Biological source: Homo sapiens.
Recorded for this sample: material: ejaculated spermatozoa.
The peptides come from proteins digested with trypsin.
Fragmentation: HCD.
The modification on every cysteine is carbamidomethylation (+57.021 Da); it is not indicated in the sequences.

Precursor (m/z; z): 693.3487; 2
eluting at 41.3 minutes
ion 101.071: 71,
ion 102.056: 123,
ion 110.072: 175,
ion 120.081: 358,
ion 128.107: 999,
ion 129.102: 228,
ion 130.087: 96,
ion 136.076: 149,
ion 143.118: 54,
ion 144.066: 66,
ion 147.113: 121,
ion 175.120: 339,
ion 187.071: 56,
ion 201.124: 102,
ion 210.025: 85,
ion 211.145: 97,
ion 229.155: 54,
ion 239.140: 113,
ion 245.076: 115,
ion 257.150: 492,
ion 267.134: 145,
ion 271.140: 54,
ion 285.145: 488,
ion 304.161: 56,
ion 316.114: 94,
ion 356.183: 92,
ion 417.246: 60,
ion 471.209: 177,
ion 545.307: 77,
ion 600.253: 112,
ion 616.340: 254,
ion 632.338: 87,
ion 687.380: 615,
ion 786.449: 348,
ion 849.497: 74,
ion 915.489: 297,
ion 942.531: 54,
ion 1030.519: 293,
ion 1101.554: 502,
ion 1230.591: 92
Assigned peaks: 175.120 = y1, 304.161 = y2, 417.246 = y3, 545.307 = y4, 616.340 = y5, 687.380 = y6, 786.449 = y7, 915.489 = y8, 1030.519 = y9, 1101.554 = y10, 1230.591 = y11, 285.145 = b2, 356.183 = b3, 471.209 = b4, 600.253 = b5, 267.134 = b2-H2O, 128.107 = a1, 257.150 = a2, 187.071 = internal AD, 245.076 = internal DE, 271.140 = internal AAQ, 316.114 = internal EAD, 101.071 = immonium Q, 102.056 = immonium E
Best candidate: (ac)-LEADEVAAQLER
Match confidence: firm, 99%
Monoisotopic mass: 1384.6834 Da | Mass error: -0.4 ppm | Matched intensity: 76% | Observed mass: 1384.683 Da